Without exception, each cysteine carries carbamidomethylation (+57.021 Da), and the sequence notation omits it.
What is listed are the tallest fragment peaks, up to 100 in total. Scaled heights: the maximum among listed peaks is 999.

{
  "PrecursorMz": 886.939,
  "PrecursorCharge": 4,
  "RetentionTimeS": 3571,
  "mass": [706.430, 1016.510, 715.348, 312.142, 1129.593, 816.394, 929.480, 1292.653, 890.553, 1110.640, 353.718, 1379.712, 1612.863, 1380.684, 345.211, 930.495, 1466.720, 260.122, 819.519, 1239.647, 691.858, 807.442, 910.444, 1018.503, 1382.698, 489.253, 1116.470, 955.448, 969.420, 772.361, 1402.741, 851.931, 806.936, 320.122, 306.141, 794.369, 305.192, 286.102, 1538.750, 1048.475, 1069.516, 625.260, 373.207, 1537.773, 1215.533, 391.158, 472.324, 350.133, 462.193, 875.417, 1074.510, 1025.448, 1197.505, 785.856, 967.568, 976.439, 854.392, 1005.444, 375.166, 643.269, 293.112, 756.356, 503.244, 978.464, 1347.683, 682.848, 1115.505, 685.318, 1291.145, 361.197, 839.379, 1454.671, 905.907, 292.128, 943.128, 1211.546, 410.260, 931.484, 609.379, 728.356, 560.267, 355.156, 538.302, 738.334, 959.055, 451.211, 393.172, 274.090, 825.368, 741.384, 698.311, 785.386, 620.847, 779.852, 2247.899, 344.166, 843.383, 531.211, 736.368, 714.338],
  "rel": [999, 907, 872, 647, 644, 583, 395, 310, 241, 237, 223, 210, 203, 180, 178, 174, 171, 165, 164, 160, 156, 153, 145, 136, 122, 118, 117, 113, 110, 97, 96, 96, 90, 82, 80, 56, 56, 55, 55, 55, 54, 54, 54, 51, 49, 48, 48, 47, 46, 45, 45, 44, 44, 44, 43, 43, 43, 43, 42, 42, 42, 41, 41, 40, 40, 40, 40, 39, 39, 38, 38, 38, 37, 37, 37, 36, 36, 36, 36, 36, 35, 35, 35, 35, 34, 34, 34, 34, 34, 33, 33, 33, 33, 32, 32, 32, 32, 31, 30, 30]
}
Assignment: (+42.01)-TQGVEMTTPSKQSNNKYAASSYLSLTPEQWR
Conf.: 0.90
PTMs: acetylation on the N-terminus | Molecular formula: C153H238N42O53S | Explained intensity: 38% | Cleavages seen: 10 of 30 | Protein's organism: Homo sapiens | Order taken from the database: T1-A18, P27-E28, W30-R31
Ion assignments:
306.141,int. YAA
344.166,y2-17
361.197,y2
393.172,int. YAAS
489.253,y3
715.348,y5
816.394,y6
910.444,b25(3+)
929.480,y7
969.420,b9-18
1016.510,y8
1074.510,b20-18(2+)
1129.593,y9
1292.653,y10
1466.720,y12
1537.773,y13

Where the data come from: The biological material was derived from Homo sapiens. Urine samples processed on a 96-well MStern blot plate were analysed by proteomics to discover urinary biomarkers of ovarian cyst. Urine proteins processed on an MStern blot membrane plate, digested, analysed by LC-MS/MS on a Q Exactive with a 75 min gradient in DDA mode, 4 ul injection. Conditions of this sample: material: urine; method: MStern blot, Q Exactive, 75 min gradient, DDA. Fragmentation used: HCD.